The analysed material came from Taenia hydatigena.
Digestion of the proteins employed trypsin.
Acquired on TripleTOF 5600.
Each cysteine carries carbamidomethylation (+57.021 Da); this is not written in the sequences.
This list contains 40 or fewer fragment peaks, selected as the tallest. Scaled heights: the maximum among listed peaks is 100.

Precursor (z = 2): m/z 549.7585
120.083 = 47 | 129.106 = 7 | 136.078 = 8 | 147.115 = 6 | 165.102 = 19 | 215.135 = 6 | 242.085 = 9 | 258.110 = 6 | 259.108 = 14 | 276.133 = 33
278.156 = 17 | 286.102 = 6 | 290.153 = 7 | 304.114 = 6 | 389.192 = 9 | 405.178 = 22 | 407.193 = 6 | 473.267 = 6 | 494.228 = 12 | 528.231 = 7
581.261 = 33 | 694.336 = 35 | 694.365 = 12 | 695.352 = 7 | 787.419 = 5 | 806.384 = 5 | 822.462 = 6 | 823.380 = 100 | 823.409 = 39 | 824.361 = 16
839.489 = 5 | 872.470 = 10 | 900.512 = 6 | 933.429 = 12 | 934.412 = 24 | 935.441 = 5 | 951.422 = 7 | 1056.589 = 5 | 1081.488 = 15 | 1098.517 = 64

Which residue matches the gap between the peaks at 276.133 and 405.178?
The residue mass of glutamate (E) is 129.043, which matches the gap of 129.045.

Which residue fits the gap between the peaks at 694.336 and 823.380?
The separation is 129.044, consistent with glutamate (E) at residue mass 129.043.

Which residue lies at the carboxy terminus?
Lysine, K.

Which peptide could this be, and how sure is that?
FQEISSEMK (prob. 99%)

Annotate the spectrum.
Imm-F: 120.08
y(1): 147.12
internal QE: 258.11
b(2)-NH3: 259.11
b(2): 276.13
y(2): 278.16
internal SSE-H2O: 286.10
internal SSE: 304.11
y(3)-H2O: 389.19
b(3): 405.18
y(3): 407.19
y(4): 494.23
y(5): 581.26
y(6): 694.34
y(7): 823.38
y(8)-H2O: 933.43
b(8)-H2O: 934.41
prec: 1098.52

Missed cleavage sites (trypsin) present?
None present.

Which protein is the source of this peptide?
Elongation factor 1-alpha somatic form (TcWFU_005408, A0ABR4QLP0, Taenia crassiceps), residues 142 to 150; the same sequence is also encoded elsewhere (other genes: 4).